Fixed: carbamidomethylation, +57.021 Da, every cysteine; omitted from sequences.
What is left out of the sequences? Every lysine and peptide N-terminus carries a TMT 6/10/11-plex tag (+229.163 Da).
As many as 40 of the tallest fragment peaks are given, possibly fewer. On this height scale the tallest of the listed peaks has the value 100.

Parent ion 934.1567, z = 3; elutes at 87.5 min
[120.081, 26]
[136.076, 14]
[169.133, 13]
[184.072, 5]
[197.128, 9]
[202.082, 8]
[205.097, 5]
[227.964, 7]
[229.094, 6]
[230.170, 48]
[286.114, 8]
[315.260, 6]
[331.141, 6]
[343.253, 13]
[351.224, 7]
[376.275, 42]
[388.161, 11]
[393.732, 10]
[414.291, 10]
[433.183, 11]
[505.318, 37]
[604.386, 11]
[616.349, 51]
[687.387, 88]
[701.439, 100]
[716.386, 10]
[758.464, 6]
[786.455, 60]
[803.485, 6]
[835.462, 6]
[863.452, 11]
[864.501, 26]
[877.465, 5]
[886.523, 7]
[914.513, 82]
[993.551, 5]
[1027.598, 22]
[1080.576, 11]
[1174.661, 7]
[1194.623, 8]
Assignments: 120.081 imm(F) | 136.076 imm(Y) | 169.133 PV-CO internal | 184.072 NS-H2O internal | 197.128 PV internal | 202.082 NS internal | 205.097 FG internal | 229.094 GGN internal | 230.170 intact tag | 286.114 GGNG internal | 315.260 a1 | 343.253 b1 | 351.224 y4²⁺ | 376.275 y1 | 414.291 b2 | 433.183 NGFN internal | 505.318 y2 | 604.386 y3 | 616.349 b4 | 687.387 b5 | 701.439 y4 | 758.464 a6 | 786.455 b6 | 864.501 y5 | 886.523 a7 | 914.513 b7 | 993.551 y6 | 1027.598 b8 | 1080.576 y7 | 1174.661 b9 | 1194.623 y8
Sequences that fit: {"IASDAVQIFGGNGFNSEYPVEK": "99%"}
Modifications: only the fixed ones
Monoisotopic mass: 2799.4485 Da
Precursor error: -0.1 ppm
Matched intensity: 91%
Bonds covered: 16 of 21
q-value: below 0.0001
Organism: Drosophila melanogaster
Order not shown by the fragments: S3-D4, G10-F14

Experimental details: The sample was sourced from Drosophila melanogaster. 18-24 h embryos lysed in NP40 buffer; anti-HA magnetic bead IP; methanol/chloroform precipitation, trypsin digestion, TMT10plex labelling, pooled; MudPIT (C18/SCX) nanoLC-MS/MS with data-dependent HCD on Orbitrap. Experimental condition: material: embryos; time: 18-24 h after egg laying; extract: anti-HA immunoprecipitation; mixed conditions: BRWD3-HA IP and Oregon-R control IP, 3 replicates each. Digestion protease: trypsin. Fragmentation: HCD; instrument: Orbitrap Fusion.